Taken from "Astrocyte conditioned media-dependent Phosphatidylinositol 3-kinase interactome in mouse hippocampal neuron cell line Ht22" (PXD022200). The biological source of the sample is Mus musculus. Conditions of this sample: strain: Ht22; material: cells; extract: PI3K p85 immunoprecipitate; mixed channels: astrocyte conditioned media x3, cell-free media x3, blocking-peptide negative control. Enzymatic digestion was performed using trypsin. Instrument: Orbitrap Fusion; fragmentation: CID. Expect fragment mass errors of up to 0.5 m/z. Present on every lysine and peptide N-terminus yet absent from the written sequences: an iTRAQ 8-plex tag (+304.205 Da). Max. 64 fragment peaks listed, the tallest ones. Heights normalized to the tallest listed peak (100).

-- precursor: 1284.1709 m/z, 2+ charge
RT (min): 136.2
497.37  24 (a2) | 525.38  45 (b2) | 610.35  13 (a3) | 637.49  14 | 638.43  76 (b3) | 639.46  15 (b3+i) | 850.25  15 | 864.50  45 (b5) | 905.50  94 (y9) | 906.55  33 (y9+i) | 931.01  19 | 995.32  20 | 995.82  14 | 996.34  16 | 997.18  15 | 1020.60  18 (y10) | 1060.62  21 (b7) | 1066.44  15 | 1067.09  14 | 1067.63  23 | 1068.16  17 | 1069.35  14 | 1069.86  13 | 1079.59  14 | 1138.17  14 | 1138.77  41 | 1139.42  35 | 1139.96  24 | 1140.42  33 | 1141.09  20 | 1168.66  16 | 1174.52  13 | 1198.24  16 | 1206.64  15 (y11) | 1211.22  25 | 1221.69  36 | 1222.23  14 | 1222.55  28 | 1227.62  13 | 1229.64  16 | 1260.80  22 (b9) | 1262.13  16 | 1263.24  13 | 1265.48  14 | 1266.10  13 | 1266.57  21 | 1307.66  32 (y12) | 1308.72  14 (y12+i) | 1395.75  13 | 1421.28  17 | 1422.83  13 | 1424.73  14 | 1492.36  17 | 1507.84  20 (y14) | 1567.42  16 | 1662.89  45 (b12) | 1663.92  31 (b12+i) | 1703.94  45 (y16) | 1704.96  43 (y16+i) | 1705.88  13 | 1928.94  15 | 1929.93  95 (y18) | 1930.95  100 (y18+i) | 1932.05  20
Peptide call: GYLPEPVTVTWN[Deamidated]SGTLTN[Deamidated]GVR (0.90)
Calculated mass: 2566.3222 Da | Error: +2.0 ppm | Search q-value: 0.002 | Measured neutral mass: 2566.327 Da